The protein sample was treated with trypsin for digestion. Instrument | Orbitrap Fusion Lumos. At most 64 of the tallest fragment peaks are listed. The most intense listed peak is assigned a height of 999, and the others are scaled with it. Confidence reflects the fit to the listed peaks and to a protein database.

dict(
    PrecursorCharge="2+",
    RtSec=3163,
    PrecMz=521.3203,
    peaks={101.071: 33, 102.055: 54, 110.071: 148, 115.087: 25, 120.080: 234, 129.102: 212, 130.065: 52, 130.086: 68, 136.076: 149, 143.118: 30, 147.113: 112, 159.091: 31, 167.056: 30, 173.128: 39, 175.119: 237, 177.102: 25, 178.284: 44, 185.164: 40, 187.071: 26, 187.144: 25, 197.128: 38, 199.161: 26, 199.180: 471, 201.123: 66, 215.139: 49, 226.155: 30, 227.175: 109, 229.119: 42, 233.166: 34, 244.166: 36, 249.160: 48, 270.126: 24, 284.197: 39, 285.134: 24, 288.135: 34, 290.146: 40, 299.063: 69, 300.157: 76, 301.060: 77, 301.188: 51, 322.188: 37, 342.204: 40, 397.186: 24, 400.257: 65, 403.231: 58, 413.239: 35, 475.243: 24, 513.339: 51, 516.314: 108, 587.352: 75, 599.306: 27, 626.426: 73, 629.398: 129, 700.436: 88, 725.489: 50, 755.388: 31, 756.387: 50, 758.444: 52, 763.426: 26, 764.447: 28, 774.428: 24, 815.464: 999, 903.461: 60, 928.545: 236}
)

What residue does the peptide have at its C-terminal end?
Arginine, i.e. R.

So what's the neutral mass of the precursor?
1040.626 Da [(m/z − 1.00728) × 2].

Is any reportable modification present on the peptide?
Nope.

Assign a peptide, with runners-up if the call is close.
LLGELLLDR
How sure: 0.98
Other contenders: -

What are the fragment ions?
ion	m/z
y1	175.119
y2	290.146
y3	403.231
y4	516.314
y5	629.398
y6	758.444
y7	815.464
y8	928.545
b2	227.175
b3	284.197
b4	413.239
a2	199.180
int GE	187.071
int LD-CO	201.123
int LD	229.119
int LGE	300.157
int LLD	342.204
imm. E	102.055

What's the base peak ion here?
m/z 815.464 is assigned as y7, that is, the last 7 residues (GELLLDR), charge 1+.

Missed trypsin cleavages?
Zero missed sites.

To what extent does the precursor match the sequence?
Computed m/z 521.3188, giving +2.9 ppm error.